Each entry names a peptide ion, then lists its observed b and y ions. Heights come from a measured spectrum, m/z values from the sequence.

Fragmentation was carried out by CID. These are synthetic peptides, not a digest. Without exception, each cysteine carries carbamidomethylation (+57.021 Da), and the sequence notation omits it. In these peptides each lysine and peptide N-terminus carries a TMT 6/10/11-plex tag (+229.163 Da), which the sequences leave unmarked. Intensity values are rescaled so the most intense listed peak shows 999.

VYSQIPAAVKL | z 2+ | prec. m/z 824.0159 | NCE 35
707.39 = 999 "b4+"
758.47 = 470 "b10++"
827.56 = 300 "y6+"
489.36 = 230 "y2+"
1318.79 = 230 "y10+"
940.64 = 180 "y7+"
1155.73 = 160 "y9+"
329.24 = 150 "b1+"
492.30 = 130 "b2+"
588.43 = 130 "y3+"
659.47 = 120 "y4+"
579.33 = 100 "b3+"
1158.67 = 90 "b9+"
1059.60 = 60 "b8+"
1068.70 = 60 "y8+"
730.50 = 50 "y5+"
988.57 = 40 "b7+"
917.53 = 20 "b6+"

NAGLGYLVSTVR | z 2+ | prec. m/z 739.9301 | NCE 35
1064.61 = 999 "y10+"
805.44 = 919 "b6+"
894.50 = 879 "y8+"
918.52 = 799 "b7+"
1017.59 = 759 "b8+"
344.21 = 609 "b1+"
1135.65 = 599 "y11+"
472.27 = 559 "b3+"
585.36 = 500 "b4+"
642.38 = 480 "b5+"
415.25 = 380 "b2+"
1007.59 = 260 "y9+"
462.27 = 250 "y4+"
674.42 = 250 "y6+"
1104.63 = 240 "b9+"
837.48 = 210 "y7+"
561.34 = 190 "y5+"
1304.74 = 130 "b11+"
1205.67 = 90 "b10+"
274.19 = 80 "y2+"
375.24 = 50 "y3+"

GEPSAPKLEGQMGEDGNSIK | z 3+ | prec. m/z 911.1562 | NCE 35
993.01 = 999 "b15++"
747.46 = 659 "y5+"
1158.62 = 609 "y18++"
684.40 = 390 "b9++"
416.23 = 320 "b2+"
1031.06 = 310 "y15++"
776.94 = 290 "b11++"
842.46 = 260 "b12++"
862.48 = 220 "y6+"
376.28 = 190 "y1+"
935.49 = 180 "b14++"
1048.55 = 170 "y8+"
619.88 = 140 "b8++"
1179.59 = 140 "y9+"
1364.67 = 140 "y11+"
671.36 = 130 "b5+"
870.97 = 120 "b13++"
712.91 = 110 "b10++"
563.34 = 100 "b7++"
1066.57 = 90 "y16++"
1178.60 = 90 "b19++"
576.39 = 80 "y3+"
1122.05 = 80 "b18++"
1078.54 = 70 "b17++"
600.32 = 60 "b4+"
1021.52 = 50 "b16++"
287.19 = 40 "b1+"
489.36 = 40 "y2+"
690.43 = 40 "y4+"
1367.79 = 40 "b9+"
768.41 = 30 "b6+"
803.90 = 30 "y13++"
1493.71 = 30 "y12+"
1606.79 = 30 "y13+"
513.29 = 20 "b3+"
524.78 = 20 "y8++"
590.30 = 20 "y9++"
654.33 = 20 "y10++"
682.84 = 20 "y11++"
982.53 = 20 "y14++"
991.53 = 20 "y7+"
1125.67 = 20 "b7+"
1223.14 = 20 "y19++"
1985.01 = 20 "b15+"
1110.09 = 10 "y17++"
1238.75 = 10 "b8+"
1552.87 = 10 "b11+"

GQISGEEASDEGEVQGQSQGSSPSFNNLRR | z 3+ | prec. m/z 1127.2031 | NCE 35
1089.02 = 999 "y20++"
1203.57 = 749 "b10+"
931.47 = 370 "y17++"
1426.64 = 370 "y27++"
1024.50 = 350 "y19++"
1603.25 = 240 "b29++"
1332.61 = 220 "b11+"
930.47 = 210 "b7+"
1290.09 = 190 "y24++"
1518.68 = 190 "b13+"
801.43 = 180 "b6+"
1225.57 = 170 "y23++"
1617.74 = 170 "b14+"
1383.12 = 140 "y26++"
1001.51 = 130 "b8+"
1745.80 = 130 "b15+"
528.33 = 110 "b3+"
415.25 = 90 "b2+"
1003.54 = 90 "y8+"
817.90 = 80 "y15++"
615.37 = 70 "b4+"
1483.18 = 70 "y28++"
1190.05 = 60 "y22++"
1547.21 = 60 "y29++"
502.28 = 50 "y8++"
672.39 = 50 "y5+"
725.36 = 50 "y13++"
1389.63 = 50 "b12+"
1930.88 = 50 "b17+"
681.85 = 40 "y12++"
1146.53 = 40 "y21++"
1354.61 = 40 "y25++"
617.82 = 30 "y11++"
789.39 = 30 "y14++"
881.93 = 30 "y16++"
545.79 = 20 "y9++"
558.35 = 20 "y4+"
1802.82 = 20 "b16+"
589.31 = 10 "y10++"
995.99 = 10 "y18++"
1362.69 = 10 "y12+"
1577.78 = 10 "y14+"

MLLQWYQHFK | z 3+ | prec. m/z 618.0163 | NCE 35
523.34 = 999 "y2+"
660.40 = 749 "y3+"
715.44 = 699 "b4+"
376.28 = 440 "y1+"
901.52 = 440 "b5+"
330.71 = 330 "y3++"
665.35 = 330 "b8++"
1192.64 = 250 "b7+"
1064.58 = 200 "b6+"
587.38 = 190 "b3+"
788.46 = 190 "y4+"
738.89 = 170 "b9++"
476.27 = 100 "y5++"
474.29 = 90 "b2+"
569.31 = 90 "y6++"
951.52 = 70 "y5+"
746.42 = 60 "y9++"
361.21 = 30 "b1+"
394.73 = 30 "y4++"
689.88 = 30 "y8++"
633.34 = 20 "y7++"
1137.60 = 20 "y6+"

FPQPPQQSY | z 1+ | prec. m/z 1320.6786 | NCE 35
719.34 = 999 "y6+"
944.45 = 310 "y8+"
602.35 = 160 "b3+"
1052.57 = 110 "b7+"
1139.60 = 100 "b8+"
924.51 = 50 "b6+"
622.28 = 30 "y5+"
377.24 = 10 "b1+"
699.40 = 10 "b4+"

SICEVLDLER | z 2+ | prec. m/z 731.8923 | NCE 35
1046.54 = 999 "b7+"
417.25 = 689 "y3+"
719.36 = 250 "b4+"
818.43 = 230 "b5+"
1288.67 = 200 "b9+"
931.51 = 160 "b6+"
1033.50 = 160 "y8+"
744.43 = 130 "y6+"
1146.58 = 100 "y9+"
317.20 = 80 "b1+"
1159.62 = 80 "b8+"
430.29 = 70 "b2+"
590.32 = 70 "b3+"
532.27 = 60 "y4+"
645.36 = 60 "y5+"
873.47 = 50 "y7+"
304.16 = 20 "y2+"

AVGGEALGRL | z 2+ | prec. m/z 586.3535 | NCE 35
529.35 = 999 "y5+"
643.36 = 170 "b5+"
714.40 = 130 "b6+"
520.81 = 110 "b9++"
772.43 = 100 "y8+"
301.21 = 80 "b1+"
871.50 = 80 "y9+"
827.48 = 70 "b7+"
400.28 = 60 "b2+"
715.41 = 60 "y7+"
884.50 = 40 "b8+"
457.30 = 20 "b3+"
514.32 = 20 "b4+"
345.22 = 10 "y3+"
458.31 = 10 "y4+"

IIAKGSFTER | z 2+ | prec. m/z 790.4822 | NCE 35
1405.85 = 999 "b9+"
1237.71 = 849 "y9+"
703.43 = 679 "b9++"
696.33 = 490 "y6+"
619.36 = 410 "y9++"
884.63 = 410 "b4+"
1124.63 = 390 "y8+"
343.25 = 340 "b1+"
456.34 = 340 "b2+"
1053.59 = 310 "y7+"
562.82 = 280 "y8++"
639.31 = 270 "y5+"
527.38 = 260 "b3+"
552.28 = 180 "y4+"
588.38 = 130 "b7++"
941.65 = 120 "b5+"
514.85 = 90 "b6++"
1175.76 = 80 "b7+"
1028.69 = 60 "b6+"
1276.80 = 60 "b8+"
304.16 = 50 "y2+"
405.21 = 50 "y3+"
471.33 = 30 "b5++"